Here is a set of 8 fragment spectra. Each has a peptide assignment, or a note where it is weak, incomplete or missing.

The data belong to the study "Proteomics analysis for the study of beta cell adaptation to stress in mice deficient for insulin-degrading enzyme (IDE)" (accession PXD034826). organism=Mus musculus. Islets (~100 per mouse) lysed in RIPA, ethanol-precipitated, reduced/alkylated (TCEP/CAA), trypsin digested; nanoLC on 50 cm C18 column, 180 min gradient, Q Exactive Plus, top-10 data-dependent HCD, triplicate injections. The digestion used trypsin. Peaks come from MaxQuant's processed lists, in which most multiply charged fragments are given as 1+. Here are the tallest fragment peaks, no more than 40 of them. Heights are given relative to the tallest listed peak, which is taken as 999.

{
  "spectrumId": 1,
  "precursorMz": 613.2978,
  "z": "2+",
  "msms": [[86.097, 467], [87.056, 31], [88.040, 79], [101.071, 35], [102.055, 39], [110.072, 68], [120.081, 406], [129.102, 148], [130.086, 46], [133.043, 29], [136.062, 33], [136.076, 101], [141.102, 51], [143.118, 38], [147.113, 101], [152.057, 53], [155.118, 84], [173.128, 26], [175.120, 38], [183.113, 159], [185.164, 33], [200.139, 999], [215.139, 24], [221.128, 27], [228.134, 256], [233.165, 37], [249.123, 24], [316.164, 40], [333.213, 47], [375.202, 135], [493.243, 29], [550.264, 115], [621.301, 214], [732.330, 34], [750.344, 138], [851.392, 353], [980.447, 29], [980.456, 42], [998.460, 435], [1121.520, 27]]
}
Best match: NLFTEAGC(+57.02)SVK
Confidence: 99%
Intensity explained: 81%
Protein: Polypyrimidine tract-binding protein 3 (Ptbp3, Q8BHD7)
Residues the ladder does not order: N1-L2, S9-V10
Peak identities: imm. L/I at 86.097; a1 at 87.056; imm. E at 102.055; imm. F at 120.081; y1-H2O at 129.102; y1-NH3 at 130.086; imm. C(cam) at 133.043; y1 at 147.113; a2 at 200.139; internal FT-CO at 221.128; b2 at 228.134; internal FT at 249.123; y3 at 333.213; b3 at 375.202; y4 at 493.243; y5 at 550.264; y6 at 621.301; y7-H2O at 732.330; y7 at 750.344; y8 at 851.392; y9-H2O at 980.447; y9 at 998.460

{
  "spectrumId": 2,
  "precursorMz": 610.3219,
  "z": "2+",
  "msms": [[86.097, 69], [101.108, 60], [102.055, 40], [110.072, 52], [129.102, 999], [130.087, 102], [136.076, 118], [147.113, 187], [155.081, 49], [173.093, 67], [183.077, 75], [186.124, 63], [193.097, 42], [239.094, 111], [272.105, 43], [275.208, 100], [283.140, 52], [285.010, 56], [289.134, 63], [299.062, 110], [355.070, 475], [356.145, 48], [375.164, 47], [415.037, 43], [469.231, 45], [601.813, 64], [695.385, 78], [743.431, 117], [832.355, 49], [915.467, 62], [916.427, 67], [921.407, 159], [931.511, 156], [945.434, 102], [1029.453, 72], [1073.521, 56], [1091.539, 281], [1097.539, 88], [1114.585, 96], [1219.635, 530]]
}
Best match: KC(+57.02)STPEEIKK
Confidence: 99%
Intensity explained: 61%
Protein: Destrin (Dstn, Q9R0P5)
Residues the ladder does not order: S3-T4, P5-E7
Peak identities: imm. L/I at 86.097; a1 at 101.108; imm. E at 102.055; y1-H2O at 129.102; y1-NH3 at 130.087; y1 at 147.113; b2-NH3 at 272.105; y2 at 275.208; b2 at 289.134; internal PEE at 356.145; internal PEEI at 469.231; parent-NH3++ at 601.813; y6 at 743.431; b7 at 832.355; y8 at 931.511; b8 at 945.434; b9 at 1073.521; y9 at 1091.539; parent at 1219.635

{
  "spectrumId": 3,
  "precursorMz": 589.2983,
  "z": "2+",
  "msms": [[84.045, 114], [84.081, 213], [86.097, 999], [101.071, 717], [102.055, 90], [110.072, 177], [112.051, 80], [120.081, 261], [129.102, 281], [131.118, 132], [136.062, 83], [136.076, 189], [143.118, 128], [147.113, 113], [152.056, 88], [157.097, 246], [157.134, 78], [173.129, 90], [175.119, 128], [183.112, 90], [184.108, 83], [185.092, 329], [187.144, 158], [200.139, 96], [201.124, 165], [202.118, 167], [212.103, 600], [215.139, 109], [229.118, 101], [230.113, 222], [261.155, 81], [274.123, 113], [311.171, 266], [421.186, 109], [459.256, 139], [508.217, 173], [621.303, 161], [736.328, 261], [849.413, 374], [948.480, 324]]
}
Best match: TLNSMRNWR
Confidence: 40%
Peak identities: imm. L/I at 86.097; y1 at 175.119; a2 at 187.144; b2 at 215.139; b3-H2O at 311.171; y6 at 849.413

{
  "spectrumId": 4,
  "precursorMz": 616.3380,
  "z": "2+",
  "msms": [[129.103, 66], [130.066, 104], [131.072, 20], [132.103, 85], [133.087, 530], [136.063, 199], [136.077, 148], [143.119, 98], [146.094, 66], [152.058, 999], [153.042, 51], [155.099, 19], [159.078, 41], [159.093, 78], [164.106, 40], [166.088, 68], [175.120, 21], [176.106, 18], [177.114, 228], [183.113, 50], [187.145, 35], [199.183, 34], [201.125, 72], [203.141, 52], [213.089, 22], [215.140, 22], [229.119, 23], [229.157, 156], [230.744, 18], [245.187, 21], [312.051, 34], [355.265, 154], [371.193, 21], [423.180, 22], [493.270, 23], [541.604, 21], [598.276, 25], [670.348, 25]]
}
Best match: unassigned

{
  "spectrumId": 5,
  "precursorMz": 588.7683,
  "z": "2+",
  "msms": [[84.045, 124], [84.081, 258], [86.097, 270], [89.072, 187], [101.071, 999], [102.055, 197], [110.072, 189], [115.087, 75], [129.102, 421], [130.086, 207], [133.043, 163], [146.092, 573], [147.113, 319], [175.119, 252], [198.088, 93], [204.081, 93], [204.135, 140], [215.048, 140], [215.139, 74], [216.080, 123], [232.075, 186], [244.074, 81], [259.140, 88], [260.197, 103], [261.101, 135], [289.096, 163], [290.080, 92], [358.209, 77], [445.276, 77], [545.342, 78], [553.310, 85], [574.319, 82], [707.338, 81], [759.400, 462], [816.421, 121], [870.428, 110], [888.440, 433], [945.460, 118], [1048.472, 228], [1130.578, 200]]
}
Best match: QC(+57.02)DKTFYSK
Confidence: 30%
Peak identities: imm. Q-NH3 at 84.045; imm. K-NH3 at 84.081; a1 at 101.071; y1-H2O at 129.102; y1-NH3 at 130.086; imm. C(cam) at 133.043; y1 at 147.113; a2 at 261.101; b2 at 289.096; y7-H2O at 870.428; y7 at 888.440; y8 at 1048.472

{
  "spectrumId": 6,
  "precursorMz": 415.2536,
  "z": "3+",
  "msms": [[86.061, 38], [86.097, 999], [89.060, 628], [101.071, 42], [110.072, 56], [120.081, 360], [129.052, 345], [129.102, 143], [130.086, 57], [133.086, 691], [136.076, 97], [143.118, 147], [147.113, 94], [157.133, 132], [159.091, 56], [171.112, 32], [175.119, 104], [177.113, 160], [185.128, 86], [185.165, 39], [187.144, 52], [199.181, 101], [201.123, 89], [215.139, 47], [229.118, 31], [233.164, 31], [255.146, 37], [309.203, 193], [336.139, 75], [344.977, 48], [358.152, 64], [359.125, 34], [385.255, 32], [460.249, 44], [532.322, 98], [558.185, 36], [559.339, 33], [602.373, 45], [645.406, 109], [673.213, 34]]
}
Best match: unknown

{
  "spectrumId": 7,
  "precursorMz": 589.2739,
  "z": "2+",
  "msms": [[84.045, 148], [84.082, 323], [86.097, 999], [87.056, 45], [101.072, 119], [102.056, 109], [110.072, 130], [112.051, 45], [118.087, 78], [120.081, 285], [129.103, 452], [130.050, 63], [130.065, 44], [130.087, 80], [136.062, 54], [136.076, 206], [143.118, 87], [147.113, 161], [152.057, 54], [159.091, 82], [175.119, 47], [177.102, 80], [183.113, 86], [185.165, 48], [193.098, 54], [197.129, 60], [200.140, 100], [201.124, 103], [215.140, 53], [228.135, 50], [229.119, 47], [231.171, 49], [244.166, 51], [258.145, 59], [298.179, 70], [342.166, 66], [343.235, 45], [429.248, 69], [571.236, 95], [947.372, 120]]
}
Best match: no reliable match

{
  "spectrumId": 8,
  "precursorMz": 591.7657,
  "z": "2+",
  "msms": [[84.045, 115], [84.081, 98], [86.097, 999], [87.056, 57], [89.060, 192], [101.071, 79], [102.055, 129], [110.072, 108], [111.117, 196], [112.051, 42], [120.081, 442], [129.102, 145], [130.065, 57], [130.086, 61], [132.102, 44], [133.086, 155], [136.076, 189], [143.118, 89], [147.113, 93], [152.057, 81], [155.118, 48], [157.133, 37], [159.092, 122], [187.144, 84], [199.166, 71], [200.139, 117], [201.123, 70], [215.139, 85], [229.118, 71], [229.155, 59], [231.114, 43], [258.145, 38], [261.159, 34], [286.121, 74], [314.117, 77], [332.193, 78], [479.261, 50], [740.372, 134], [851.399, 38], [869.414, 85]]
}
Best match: unidentified